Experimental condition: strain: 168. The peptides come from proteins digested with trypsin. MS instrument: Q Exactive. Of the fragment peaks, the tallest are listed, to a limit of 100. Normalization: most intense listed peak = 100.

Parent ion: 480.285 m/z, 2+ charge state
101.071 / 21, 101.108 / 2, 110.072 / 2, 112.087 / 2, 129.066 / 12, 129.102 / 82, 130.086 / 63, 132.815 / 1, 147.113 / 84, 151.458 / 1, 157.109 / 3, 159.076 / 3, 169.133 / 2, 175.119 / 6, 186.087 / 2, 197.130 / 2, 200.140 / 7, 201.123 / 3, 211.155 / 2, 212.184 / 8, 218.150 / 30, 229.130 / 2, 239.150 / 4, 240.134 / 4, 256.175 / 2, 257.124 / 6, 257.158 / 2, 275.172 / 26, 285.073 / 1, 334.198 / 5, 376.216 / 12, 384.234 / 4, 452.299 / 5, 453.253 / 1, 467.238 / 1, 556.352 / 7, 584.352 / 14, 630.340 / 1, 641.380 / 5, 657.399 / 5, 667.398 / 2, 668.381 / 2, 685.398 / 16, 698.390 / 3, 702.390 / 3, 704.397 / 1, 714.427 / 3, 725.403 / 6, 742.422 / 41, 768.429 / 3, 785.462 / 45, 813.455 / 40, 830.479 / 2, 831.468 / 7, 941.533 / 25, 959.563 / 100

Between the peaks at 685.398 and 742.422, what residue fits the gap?
The spacing of 57.024 matches glycine (G), whose residue mass is 57.021.

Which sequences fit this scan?
* RVQSLTGAK	confident

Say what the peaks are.
mz,ion
101.071,immonium Q
101.108,immonium K
112.087,immonium R-17
129.066,internal GA
129.102,y1-18
130.086,y1-17
147.113,y1
159.076,internal TG
200.140,y2-18
201.123,y2-17
218.150,y2
239.150,b2-17
256.175,b2
275.172,y3
334.198,b6-18^2
376.216,y4
384.234,b3
453.253,b4-18
584.352,b5
667.398,b6-18
668.381,b6-17
685.398,b6
704.397,y7
714.427,a7
725.403,b7-17
742.422,b7
785.462,y8-18
813.455,b8
959.563,precursor

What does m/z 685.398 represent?
Assignment for m/z 685.398: b6, i.e. the first 6 residues (RVQSLT), charge 1+.

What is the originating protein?
Malonate-semialdehyde dehydrogenase (iolA, P42412), residues 246 to 254.